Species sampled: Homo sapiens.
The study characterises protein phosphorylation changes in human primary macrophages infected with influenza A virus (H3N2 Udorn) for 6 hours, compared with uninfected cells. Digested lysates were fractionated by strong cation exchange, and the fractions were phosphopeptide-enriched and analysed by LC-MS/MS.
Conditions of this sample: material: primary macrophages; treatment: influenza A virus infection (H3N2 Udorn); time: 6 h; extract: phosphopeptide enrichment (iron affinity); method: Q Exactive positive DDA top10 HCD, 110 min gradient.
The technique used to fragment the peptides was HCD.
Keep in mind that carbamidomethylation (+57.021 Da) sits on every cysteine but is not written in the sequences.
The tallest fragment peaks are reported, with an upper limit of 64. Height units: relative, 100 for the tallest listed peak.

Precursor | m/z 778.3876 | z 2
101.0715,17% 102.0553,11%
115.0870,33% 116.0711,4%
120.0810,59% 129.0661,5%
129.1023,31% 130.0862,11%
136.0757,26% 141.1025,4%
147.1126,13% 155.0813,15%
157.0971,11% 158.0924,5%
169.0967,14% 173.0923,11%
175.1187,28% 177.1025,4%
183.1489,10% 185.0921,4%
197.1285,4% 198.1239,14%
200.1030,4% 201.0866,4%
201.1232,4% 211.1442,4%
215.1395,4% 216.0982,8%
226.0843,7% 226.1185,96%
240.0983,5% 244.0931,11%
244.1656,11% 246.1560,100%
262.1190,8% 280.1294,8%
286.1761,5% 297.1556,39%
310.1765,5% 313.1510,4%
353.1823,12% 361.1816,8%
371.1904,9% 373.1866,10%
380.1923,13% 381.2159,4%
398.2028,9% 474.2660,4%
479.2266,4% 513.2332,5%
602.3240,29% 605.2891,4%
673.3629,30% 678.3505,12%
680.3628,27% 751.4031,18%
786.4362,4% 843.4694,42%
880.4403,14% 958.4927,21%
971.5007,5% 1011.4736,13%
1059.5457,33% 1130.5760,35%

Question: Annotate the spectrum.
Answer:
175.1187  y1
246.1560  y2
361.1816  y3
474.2660  y4
602.3240  y6
673.3629  y7
843.4694  y9
958.4927  y10
1059.5457  y11
1130.5760  y12
678.3505  y14 2+
201.0866  b2
1011.4736  b11
158.0924  y1-NH3
280.1294  b3-H2O
479.2266  b5-H2O
102.0553  a1
173.0923  a2
200.1030  int. AGA
297.1556  int. APQ
371.1904  int. ALDA
398.2028  int. PQAT
513.2332  int. PQATD
101.0715  imm Q

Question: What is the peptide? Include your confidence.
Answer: EAPQATDGLAGALDAR - 99%